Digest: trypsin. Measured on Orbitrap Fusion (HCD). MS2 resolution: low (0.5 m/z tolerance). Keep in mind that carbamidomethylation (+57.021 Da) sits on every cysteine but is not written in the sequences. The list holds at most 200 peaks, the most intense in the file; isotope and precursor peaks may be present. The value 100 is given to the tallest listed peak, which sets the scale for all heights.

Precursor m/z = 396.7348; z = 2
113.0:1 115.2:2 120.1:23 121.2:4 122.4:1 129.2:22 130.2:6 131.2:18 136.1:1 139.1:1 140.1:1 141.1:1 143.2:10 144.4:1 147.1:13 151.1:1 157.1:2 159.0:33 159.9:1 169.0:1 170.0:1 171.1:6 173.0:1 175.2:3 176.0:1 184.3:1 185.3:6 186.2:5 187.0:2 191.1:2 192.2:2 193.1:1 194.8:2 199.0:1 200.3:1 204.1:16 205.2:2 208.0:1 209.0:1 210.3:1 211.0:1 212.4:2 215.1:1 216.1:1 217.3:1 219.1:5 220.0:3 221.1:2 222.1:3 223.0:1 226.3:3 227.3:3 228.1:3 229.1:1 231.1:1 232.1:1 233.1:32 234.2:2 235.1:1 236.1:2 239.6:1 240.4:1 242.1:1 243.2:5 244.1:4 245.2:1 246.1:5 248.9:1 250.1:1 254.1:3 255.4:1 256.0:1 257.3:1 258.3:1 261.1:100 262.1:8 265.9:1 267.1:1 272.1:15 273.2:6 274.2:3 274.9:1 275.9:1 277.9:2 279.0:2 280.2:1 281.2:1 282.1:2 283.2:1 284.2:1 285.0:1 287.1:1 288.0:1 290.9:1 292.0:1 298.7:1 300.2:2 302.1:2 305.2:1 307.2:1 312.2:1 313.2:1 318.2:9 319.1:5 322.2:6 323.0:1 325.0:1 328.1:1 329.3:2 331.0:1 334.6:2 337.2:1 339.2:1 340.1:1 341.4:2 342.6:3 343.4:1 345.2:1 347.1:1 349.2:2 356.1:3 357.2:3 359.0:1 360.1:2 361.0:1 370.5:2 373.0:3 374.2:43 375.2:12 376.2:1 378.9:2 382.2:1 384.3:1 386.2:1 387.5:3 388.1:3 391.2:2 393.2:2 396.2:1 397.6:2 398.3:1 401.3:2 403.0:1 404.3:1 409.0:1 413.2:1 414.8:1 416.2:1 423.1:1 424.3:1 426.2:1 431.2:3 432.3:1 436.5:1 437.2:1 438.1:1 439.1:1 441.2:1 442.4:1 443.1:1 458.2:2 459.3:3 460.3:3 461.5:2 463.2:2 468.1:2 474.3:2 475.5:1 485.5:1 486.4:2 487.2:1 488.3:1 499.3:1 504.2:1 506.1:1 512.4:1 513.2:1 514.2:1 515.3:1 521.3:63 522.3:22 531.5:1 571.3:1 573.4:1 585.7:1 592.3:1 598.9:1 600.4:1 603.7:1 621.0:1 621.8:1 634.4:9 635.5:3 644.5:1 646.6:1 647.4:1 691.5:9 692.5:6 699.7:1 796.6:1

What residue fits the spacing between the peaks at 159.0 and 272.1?
Gap 113.1: leucine or isoleucine (L/I), residue mass 113.1.

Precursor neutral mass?
791.455 Da, from (m/z − 1.00728) × 2.

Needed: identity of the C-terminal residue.
K = lysine.

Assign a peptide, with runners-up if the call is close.
1. TGIFIGGK, probability 99%

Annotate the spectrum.
y3 261.1
y5 521.3
y4 374.2
b2 159.0
Imm-F 120.1
y5 isotope 522.3
y1-H2O 129.2
a2 131.2
y2 204.1
b3 272.1
y1 147.1
y4 isotope 375.2
y6 2+ 318.2
y7 691.5
y6 634.4
y3-H2O 243.2
b3-H2O 254.1
y6 isotope 635.5

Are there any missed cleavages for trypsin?
There are none.

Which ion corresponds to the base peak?
Peak m/z 261.1 -> y3: the last 3 residues (GGK), charge 1+.

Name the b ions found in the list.
b2 and b3.